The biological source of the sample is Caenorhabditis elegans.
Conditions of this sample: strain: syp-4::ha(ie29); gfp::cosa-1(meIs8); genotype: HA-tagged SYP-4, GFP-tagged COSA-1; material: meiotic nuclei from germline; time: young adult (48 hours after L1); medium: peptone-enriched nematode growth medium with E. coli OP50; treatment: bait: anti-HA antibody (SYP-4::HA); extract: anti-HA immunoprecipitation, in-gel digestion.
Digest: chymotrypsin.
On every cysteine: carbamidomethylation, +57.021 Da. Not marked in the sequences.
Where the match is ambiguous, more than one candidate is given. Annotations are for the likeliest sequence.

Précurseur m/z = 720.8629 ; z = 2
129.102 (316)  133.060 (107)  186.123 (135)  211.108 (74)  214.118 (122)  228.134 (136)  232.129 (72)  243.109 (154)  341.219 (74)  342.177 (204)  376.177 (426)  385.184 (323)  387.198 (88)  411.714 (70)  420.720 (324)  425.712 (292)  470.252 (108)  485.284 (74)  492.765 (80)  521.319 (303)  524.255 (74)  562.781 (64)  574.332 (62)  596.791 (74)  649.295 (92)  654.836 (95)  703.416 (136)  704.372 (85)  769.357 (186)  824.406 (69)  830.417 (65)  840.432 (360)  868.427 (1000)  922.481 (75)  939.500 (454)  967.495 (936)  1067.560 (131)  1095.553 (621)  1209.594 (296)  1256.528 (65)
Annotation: b8 at 868.427; b9 at 967.495; b10 at 1095.553; a9 at 939.500; b7-H2O^2+ at 376.177; a8 at 840.432; b7^2+ at 385.184; b11 at 1209.594; b8-H2O^2+ at 425.712; int. VQN at 342.177; b7 at 769.357; int. QN at 243.109; int. VQ at 228.134; a10 at 1067.560; y2-H2O at 214.118; y1 at 133.060; b12^2+ at 654.836; b3 at 387.198; b4 at 524.255; b11-NH3^2+ at 596.791; y2 at 232.129
Peptide candidates:
  RTEHGSTVVQNVN	confident
Mods: none
Calculated mass: 1439.7117 Da
Precursor mass error: -0.3 ppm
Source protein: Probable citrate synthase, mitochondrial (cts-1, P34575)
Location: 54-66
Protein's organism: Caenorhabditis elegans
Peptide ends: one end was not made by the enzyme